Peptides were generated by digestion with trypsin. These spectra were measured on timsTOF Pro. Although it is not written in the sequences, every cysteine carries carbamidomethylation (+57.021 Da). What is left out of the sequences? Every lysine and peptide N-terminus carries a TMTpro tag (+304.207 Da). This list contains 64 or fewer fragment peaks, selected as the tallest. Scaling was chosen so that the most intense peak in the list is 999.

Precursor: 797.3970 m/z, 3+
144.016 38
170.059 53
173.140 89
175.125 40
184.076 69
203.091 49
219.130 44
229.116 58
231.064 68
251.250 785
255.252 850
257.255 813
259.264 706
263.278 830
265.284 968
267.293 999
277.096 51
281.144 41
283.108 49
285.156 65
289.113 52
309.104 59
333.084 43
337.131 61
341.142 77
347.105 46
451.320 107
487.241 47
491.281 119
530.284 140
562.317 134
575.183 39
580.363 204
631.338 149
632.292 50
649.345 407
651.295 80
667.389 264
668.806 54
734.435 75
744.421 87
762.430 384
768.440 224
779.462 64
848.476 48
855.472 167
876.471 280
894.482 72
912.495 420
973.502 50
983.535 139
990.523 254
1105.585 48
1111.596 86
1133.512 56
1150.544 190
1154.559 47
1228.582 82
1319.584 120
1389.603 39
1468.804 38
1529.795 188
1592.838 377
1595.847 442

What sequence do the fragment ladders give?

A precursor at m/z 797.3970 with charge 3+ means a neutral mass of 2389.169 Da.

We read the y series from the C-terminus, starting from water plus a proton (19.018):
y1 451.320: +432.302 = K(+304.21)
y2 580.363: +129.043 = E
y3 667.389: +87.026 = S
y4 768.440: +101.051 = T
y5 855.472: +87.032 = S
y6 912.495: +57.023 = G
y7 983.535: +71.040 = A
y ion 1111.596: +128.061 = a gap that may be Q, or A + G (this step gives no order)
MH+ minus the last y ion: 1278.58 = a gap (residues unknown)

Start at 1.007 (a proton) and follow the b series from the N-terminus:
b ion 491.281: +490.274 = a gap that may be W, or A + D, or E + G, after taking off the terminal +304.21 (this step gives no order)
b ion 562.317: +71.036 = A
b ion 649.345: +87.028 = S
b ion 762.430: +113.085 = L/I
b ion 876.471: +114.041 = N
b ion 990.523: +114.052 = N
b ion 1150.544: +160.021 = C(+57.02)

b 1150.544 plus y 1111.596 differs from the neutral mass plus two protons by 129.04 = E

These steps get as far as [490.274]ASLNNCE[128.061]AGSTSEK, leaving the gaps open. Mass does not tell L from I, so L stands for either.

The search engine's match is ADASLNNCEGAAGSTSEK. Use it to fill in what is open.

[TMTpro]-AD weighs 490.271, for the gap of 490.274.
GA weighs 128.059, for the gap of 128.061.
Calculated mass 2389.168 Da; observed 2389.169 Da.

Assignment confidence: 0.99
Interpreted peaks: 451.320 = y1+ | 491.281 = b2+ | 562.317 = b3+ | 580.363 = y2+ | 631.338 = b4-H2O+ | 649.345 = b4+ | 667.389 = y3+ | 734.435 = a5+ | 744.421 = b5-H2O+ | 762.430 = b5+ | 768.440 = y4+ | 848.476 = a6+ | 855.472 = y5+ | 876.471 = b6+ | 894.482 = y6-H2O+ | 912.495 = y6+ | 973.502 = b7-NH3+ | 983.535 = y7+ | 990.523 = b7+ | 1111.596 = y9+ | 1133.512 = b8-NH3+ | 1150.544 = b8+ | 1319.584 = b10-NH3+